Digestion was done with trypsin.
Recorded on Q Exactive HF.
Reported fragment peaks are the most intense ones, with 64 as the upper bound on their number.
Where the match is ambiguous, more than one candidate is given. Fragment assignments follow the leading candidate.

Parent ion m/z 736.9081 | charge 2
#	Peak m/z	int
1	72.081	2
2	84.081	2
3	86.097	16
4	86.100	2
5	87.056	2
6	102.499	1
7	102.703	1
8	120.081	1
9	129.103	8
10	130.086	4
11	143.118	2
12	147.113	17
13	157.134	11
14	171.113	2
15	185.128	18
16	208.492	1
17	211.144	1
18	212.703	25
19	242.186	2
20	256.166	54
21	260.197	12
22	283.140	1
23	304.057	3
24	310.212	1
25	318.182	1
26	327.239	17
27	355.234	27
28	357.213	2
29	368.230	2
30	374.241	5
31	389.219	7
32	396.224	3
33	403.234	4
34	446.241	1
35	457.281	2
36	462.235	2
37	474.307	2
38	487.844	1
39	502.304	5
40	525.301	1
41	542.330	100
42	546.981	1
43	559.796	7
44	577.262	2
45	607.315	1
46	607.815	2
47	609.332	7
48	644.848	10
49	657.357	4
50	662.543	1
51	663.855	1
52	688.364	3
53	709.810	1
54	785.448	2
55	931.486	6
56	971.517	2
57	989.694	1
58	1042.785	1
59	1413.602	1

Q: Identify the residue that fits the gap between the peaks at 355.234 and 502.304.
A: Subtraction gives 147.070, which matches the residue mass of phenylalanine (F) (147.068).

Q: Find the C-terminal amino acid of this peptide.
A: K (lysine).

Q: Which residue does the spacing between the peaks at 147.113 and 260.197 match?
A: Observed 113.084, residue mass 113.084, matched to leucine or isoleucine (L/I).

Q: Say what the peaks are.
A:
147.113,y1 +K
260.197,y2 +I
374.241,y3 +N
542.330,y5 +PA
657.357,y6 +D
785.448,y7 +K
971.517,y9 +GE
559.796,y10 2+ +F
609.332,y11 2+ +V
644.848,y12 2+ +A
185.128,b2 +AI
256.166,b3 +A
355.234,b4 +V
502.304,b5 +F
688.364,b7 +GE
931.486,b9 +KD
607.315,b12 2+ +PAN
663.855,b13 2+ +I
129.103,y1-H2O
130.086,y1-NH3
242.186,y2-H2O
357.213,y3-NH3
525.301,y5-NH3
157.134,a2
327.239,a4
474.307,a5
143.118,internal-AV-CO
171.113,internal-AV
283.140,internal-PAN
318.182,internal-AVF
396.224,internal-PANI
462.235,internal-FGEK
72.081,immonium V
84.081,immonium K-NH3
86.097,immonium L/I
87.056,immonium N
120.081,immonium F
607.815,b12 2+ M+1

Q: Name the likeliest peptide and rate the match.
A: AIAVFGEKDPANIK
Confidence in the match: 99%
Not ruled out: -